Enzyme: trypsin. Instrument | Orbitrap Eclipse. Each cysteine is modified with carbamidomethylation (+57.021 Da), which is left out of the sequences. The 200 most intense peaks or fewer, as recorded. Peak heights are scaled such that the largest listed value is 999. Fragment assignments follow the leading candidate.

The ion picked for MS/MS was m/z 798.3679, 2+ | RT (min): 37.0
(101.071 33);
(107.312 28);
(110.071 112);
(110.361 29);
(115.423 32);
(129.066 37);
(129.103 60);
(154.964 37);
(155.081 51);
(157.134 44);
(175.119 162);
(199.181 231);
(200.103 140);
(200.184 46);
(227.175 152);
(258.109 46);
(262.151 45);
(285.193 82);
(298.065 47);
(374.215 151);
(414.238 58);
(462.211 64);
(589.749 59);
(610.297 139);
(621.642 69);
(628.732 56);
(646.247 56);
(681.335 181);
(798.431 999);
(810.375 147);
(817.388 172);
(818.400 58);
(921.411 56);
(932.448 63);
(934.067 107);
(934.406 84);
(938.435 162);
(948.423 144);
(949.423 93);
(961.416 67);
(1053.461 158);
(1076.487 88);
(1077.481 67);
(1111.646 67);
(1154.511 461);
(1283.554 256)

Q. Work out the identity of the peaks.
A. 175.119 -> y1, 262.151 -> y2, 610.297 -> y6, 681.335 -> y7, 810.375 -> y8, 938.435 -> y9, 1053.461 -> y10, 1154.511 -> y11, 1283.554 -> y12, 129.066 -> b2, 200.103 -> b3, 921.411 -> y9-NH3, 101.071 -> a2, 258.109 -> internal QE

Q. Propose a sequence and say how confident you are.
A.
* AGALETDQEAGGSFSR: very high

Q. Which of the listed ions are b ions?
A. b2 and b3.